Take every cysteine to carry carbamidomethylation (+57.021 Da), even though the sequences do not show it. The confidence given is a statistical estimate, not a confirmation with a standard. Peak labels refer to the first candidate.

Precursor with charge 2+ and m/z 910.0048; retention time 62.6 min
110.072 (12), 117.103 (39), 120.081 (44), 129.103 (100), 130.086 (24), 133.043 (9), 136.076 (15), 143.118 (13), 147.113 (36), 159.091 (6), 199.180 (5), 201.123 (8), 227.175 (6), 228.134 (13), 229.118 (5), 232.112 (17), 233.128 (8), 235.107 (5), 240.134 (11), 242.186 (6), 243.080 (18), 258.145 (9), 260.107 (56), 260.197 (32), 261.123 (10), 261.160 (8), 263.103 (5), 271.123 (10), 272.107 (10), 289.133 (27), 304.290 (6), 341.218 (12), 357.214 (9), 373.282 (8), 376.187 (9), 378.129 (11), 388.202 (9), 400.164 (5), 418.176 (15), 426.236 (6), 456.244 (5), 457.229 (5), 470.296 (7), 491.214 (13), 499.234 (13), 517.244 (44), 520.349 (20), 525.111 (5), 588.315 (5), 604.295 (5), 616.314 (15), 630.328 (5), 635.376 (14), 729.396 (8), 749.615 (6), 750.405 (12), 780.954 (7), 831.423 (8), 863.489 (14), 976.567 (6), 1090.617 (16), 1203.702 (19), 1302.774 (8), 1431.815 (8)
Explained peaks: y(1) +K 147.11, y(2) +I 260.20, y(3) +L 373.28, y(4) +F 520.35, y(5) +D 635.38, y(6) +D 750.41, y(7) +L 863.49, y(8) +L 976.57, y(9) +N 1090.62, y(10) +L 1203.70, y(11) +V 1302.77, y(12) +E 1431.82, b(2) +VC 260.11, b(3) +K 388.20, b(4) +E 517.24, b(5) +V 616.31, b(6) +L 729.40, y(1)-H2O 129.10, y(1)-NH3 130.09, y(2)-H2O 242.19, b(4)-H2O 499.23, a(2) 232.11, a(5) 588.32, int LL-CO 199.18, int EV-CO 201.12, int LL 227.18, int LN 228.13, int EV 229.12, int DF-CO 235.11, int KE-H2O 240.13, int KE 258.15, int FL 261.16, int DF 263.10, int CK 289.13, int LNL 341.22, int KEV 357.21, int DFL 376.19, int DDF 378.13, int CKE-H2O 400.16, int CKE 418.18, int EVLN 456.24, int LLDD 457.23, int KEVL 470.30, int LDDF 491.21, F immonium 120.08, C(cam) immonium 133.04
Top candidate: VCKEVLNLLDDFLIK
Estimated probability: 0.99
Elemental formula: C83H139N19O24S; Calculated monoisotopic mass: 1817.9961 Da; Error: -0.6 ppm; Bonds covered: 13 of 14; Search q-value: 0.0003

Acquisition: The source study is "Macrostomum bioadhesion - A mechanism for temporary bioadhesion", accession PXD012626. In terms of species, the sample is from Macrostomum lignano. Sample details: strain: DV1. Protease: trypsin. Spectra from Q Exactive, fragmentation method HCD.